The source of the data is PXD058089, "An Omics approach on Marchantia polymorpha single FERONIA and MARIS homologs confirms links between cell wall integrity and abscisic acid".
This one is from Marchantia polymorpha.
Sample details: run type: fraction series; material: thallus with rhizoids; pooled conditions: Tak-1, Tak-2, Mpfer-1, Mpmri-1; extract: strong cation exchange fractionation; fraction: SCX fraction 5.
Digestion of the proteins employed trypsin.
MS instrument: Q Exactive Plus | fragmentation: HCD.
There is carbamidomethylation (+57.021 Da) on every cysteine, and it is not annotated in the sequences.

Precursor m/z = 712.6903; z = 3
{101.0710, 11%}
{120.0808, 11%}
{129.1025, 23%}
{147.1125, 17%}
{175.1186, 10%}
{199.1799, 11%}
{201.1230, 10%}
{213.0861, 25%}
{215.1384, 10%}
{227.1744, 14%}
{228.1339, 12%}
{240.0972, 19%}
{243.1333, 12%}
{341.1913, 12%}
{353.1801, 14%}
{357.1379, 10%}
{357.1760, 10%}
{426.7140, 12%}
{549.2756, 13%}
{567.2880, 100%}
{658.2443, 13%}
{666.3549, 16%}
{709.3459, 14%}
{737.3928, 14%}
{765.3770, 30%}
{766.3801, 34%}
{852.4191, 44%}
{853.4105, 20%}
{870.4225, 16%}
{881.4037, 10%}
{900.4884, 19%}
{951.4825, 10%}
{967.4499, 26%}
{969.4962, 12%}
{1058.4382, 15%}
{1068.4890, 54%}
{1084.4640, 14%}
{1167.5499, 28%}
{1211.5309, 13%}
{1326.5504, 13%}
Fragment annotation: y1 = 147.1125; y3 = 341.1913; y5 = 567.2880; y6 = 666.3549; y7 = 737.3928; y8 = 852.4191; y8++ = 426.7140; y9 = 967.4499; y10 = 1068.4890; y11 = 1167.5499; b8 = 870.4225; b9 = 969.4962; y1-H2O = 129.1025; y5-H2O = 549.2756; b2-NH3 = 240.0972; b3-NH3 = 353.1801; b6-NH3 = 709.3459; b8-NH3 = 853.4105; b9-H2O = 951.4825; a1 = 101.0710; LS internal = 201.1230; LE-CO internal = 215.1384; NL internal = 228.1339; LE internal = 243.1333; LEN internal = 357.1760
Best match: QQLENLSGVVTDDAVPEGHK
Estimated confidence: confident, 99%
Theoretical neutral mass: 2135.0495 Da
Precursor error: -0.2 ppm
Matched intensity: 69%
Bond coverage: 10 of 19
From protein: NIF system FeS cluster assembly NifU C-terminal domain-containing protein (AXG93_3544s1000, A0A176VPP8)
Protein's organism: Marchantia polymorpha
Order taken from the database: Q1-G8, P16-E17, G18-H19